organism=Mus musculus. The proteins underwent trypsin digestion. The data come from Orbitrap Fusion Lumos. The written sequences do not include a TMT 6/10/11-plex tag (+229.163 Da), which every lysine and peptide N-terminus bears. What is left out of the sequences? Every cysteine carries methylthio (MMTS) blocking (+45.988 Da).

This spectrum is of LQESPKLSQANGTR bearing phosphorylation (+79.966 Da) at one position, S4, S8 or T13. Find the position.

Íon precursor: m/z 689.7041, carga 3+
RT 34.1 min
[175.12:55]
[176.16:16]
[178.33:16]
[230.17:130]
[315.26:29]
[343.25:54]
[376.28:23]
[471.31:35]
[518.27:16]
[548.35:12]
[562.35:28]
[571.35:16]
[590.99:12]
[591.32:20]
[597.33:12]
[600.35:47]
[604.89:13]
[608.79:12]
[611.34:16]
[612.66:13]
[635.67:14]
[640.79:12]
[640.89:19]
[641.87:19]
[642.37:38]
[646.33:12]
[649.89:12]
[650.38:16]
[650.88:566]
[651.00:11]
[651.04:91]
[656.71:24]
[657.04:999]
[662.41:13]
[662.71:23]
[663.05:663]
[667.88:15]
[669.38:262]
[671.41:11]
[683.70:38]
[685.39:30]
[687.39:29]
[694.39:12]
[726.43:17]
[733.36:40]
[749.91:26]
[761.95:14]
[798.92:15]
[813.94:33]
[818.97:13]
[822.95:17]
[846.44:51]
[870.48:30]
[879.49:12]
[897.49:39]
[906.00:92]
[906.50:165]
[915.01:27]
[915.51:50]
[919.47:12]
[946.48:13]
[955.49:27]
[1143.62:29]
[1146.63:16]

A fit to y10^2+ at 650.88, y7 at 733.36 and y8 at 846.44 is obtained with S4 and not with S8. S4, not T13, is consistent with y10^2+ at 650.88, y7 at 733.36 and y8 at 846.44. Result: site S4, LQES[Phospho]PKLSQANGTR.

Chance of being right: 0.99
What each peak is:
175.12  y1
230.17  cleaved tag
315.26  a1
343.25  b1
471.31  b2
518.27  y5
562.35  b6-H3PO4^2+
600.35  b3
611.34  b6^2+
641.87  y10-H2O^2+
642.37  y10-NH3^2+
646.33  y6
650.88  y10^2+
657.04  precursor-H3PO4^3+
662.41  b8-H3PO4^2+
667.88  b7^2+
669.38  b4-H3PO4
683.70  precursor-H2O^3+
685.39  y11-H3PO4^2+
726.43  b9-H3PO4^2+
733.36  y7
749.91  y12-H3PO4^2+
761.95  b10-H3PO4^2+
813.94  y13-H3PO4^2+
818.97  b11-H3PO4^2+
846.44  y8